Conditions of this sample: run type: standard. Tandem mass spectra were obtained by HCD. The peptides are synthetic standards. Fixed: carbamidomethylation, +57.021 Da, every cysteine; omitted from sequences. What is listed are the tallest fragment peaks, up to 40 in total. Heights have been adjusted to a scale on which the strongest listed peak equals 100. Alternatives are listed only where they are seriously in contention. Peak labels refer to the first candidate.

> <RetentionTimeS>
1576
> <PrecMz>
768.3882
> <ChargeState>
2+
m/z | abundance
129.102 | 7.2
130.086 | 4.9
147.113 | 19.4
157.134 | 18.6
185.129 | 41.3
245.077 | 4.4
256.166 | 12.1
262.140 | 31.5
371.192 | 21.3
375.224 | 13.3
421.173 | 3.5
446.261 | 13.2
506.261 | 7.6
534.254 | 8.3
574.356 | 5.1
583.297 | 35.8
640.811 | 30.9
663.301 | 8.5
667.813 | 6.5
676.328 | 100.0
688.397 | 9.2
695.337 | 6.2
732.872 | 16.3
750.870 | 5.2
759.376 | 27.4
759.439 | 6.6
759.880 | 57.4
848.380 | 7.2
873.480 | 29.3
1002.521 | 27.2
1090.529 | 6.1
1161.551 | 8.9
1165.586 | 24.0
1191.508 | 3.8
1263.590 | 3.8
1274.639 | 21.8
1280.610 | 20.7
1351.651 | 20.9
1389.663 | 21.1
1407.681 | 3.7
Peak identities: 147.113 = y1 +K, 262.140 = y2 +D, 375.224 = y3 +L, 446.261 = y4 +A, 574.356 = y5 +K, 688.397 = y6 +N, 759.439 = y7 +A, 873.480 = y8 +N, 1002.521 = y9 +E, 1165.586 = y10 +Y, 583.297 = y10^2+, 1280.610 = y11 +D, 640.811 = y11^2+, 1351.651 = y12 +A, 676.328 = y12^2+, 732.872 = y13^2+ +L, 185.129 = b2 +AL, 256.166 = b3 +A, 371.192 = b4 +D, 534.254 = b5 +Y, 663.301 = b6 +E, 848.380 = b8 +NA, 1161.551 = b11 +NKA, 1274.639 = b12 +L, 1389.663 = b13 +D, 695.337 = b13^2+, 129.102 = y1-18, 130.086 = y1-17, 1263.590 = y11-17, 667.813 = y12-17^2+, 157.134 = a2, 506.261 = a5, 759.376 = precursor-18^2+, 759.880 = precursor-17^2+
Sequences that fit:
  ALADYENANKALDK [99%]
PTMs: none | Elemental formula: C66H106N18O24 | Share of listed intensity explained: 96% | Backbone bonds with an ion: 13 of 13 | Neutral mass: 1534.762 Da | Residues whose order the peaks leave open: none